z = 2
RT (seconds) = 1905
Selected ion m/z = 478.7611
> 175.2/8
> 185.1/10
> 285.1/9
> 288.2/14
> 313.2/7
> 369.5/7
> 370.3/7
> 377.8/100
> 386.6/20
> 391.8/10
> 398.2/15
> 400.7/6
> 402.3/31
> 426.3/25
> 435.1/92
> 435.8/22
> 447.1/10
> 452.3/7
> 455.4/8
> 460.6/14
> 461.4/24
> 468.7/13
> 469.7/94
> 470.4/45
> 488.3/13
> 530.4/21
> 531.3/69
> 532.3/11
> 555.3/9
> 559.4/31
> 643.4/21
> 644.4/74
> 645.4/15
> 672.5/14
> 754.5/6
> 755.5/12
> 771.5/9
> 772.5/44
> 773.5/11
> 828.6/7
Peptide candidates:
1. SPQLENLR, probability 85%
PTMs: none; Molecular formula: C40H69N13O14; Calculated monoisotopic mass: 955.5087 Da; Precursor mass error: -1.1 ppm; Share of listed intensity explained: 57%; Cleavages seen: 7 of 7; Precursor neutral mass: 955.508 Da; Order taken from the database: none
Identified fragments:
175.2: y1
185.1: b2
285.1: a3
288.2: y2
313.2: b3
398.2: a4
402.3: y3
426.3: b4
435.1: y7 2+
469.7: prec-H2O 2+
531.3: y4
532.3: y4 M+1
555.3: b5
644.4: y5
645.4: y5 M+1
755.5: y6-NH3
772.5: y6
773.5: y6 M+1

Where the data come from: The protease here was trypsin. MS/MS on LTQ Orbitrap Velos, fragmentation by CID. MS2 resolution: low (0.5 m/z tolerance).